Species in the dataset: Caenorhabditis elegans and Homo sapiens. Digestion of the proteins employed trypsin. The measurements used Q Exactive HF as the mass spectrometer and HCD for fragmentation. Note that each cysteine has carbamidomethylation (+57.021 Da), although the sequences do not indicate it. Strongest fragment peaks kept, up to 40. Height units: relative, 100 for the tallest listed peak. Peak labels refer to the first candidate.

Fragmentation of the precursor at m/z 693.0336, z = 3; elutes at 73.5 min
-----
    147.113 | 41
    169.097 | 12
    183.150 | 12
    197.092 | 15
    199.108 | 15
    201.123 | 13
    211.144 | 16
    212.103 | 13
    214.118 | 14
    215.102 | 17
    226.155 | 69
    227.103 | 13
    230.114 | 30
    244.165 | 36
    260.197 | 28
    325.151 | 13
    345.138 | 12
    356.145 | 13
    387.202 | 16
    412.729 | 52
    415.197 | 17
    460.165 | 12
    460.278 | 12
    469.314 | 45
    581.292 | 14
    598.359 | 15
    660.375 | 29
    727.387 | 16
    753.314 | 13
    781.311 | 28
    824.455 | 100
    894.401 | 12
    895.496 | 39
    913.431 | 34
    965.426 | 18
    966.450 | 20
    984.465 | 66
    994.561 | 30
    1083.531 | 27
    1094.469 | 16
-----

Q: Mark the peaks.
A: 147.11 is y1+ +K, 244.17 is y2+ +P, 469.31 is y4+ +PK, 598.36 is y5+ +E, 824.46 is y7+ +PE, 412.73 is y7++, 895.50 is y8+ +A, 994.56 is y9+ +V, 169.10 is b2+ +AP, 913.43 is b9+, 984.47 is b10+ +A, 1083.53 is b11+ +V, 226.16 is y2-H2O+, 581.29 is b6-NH3+, 966.45 is b10-H2O+, 199.11 is internal PT, 201.12 is internal TV, 212.10 is internal QT-H2O, 227.10 is internal PE, 230.11 is internal QT, 356.15 is internal PEE

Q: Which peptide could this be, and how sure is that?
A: APTVQTEGEAVVAPEEPKPK (99%)

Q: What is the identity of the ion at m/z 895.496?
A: Peak m/z 895.496 -> y8+: the last 8 residues (APEEPKPK), charge 1+.